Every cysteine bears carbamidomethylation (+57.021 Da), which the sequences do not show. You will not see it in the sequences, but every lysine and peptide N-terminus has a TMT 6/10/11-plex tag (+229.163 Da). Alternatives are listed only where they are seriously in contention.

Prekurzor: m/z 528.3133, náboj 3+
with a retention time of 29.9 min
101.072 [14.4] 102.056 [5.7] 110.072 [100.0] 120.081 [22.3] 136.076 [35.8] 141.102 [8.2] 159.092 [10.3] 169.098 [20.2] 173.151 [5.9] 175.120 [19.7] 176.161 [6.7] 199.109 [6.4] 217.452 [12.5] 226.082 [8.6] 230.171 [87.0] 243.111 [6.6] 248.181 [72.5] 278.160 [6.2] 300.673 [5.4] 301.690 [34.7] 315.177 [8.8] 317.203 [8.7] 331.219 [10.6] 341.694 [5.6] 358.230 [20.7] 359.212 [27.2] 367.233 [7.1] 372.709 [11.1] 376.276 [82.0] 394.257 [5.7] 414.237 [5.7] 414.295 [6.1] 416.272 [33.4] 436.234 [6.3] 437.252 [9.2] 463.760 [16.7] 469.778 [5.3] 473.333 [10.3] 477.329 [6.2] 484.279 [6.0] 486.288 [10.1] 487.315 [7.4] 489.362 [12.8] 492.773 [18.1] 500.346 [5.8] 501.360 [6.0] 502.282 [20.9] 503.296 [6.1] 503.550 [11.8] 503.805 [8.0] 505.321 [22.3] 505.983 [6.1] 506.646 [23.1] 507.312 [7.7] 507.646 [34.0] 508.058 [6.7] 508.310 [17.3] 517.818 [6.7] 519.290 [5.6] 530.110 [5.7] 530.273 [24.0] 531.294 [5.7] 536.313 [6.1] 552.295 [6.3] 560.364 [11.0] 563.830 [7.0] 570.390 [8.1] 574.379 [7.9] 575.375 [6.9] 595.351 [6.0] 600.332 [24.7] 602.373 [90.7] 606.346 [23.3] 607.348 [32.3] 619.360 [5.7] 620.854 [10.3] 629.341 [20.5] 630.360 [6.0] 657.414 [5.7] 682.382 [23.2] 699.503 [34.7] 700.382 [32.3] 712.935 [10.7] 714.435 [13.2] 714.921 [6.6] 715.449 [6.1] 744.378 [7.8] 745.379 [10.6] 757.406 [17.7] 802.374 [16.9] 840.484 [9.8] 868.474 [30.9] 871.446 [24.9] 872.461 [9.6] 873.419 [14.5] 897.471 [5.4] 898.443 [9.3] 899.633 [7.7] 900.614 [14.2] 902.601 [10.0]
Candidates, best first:
* QGSPTPALPEK (prob. 0.99)
Modified residues: only the fixed ones; Molecular formula: C65[13C]8H121N15[15N]2O21; Share of listed intensity explained: 30%; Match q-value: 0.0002; Residues the ladder does not order: G2-S3, P4-T5, P6-A7
Peaks accounted for: 101.07: immonium Q | 102.06: immonium E | 230.17: tag ion | 301.69: y(3)++ | 358.23: b(1) | 376.28: y(1) | 484.28: b(3)-H2O | 487.32: y(2)-H2O | 502.28: b(3) | 505.32: y(2) | 602.37: y(3) | 682.38: b(5)-H2O | 700.38: b(5) | 715.45: y(4) | 840.48: a(7) | 868.47: b(7)

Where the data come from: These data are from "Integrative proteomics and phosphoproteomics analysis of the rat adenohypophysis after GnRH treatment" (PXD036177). The sample was taken from Rattus norvegicus. Sample details: material: adenohypophysis; multiplexed conditions: negative control and GnRH (gonadorelin) treated. The proteins were cleaved with trypsin. How were the spectra acquired? On Q Exactive HF, using HCD.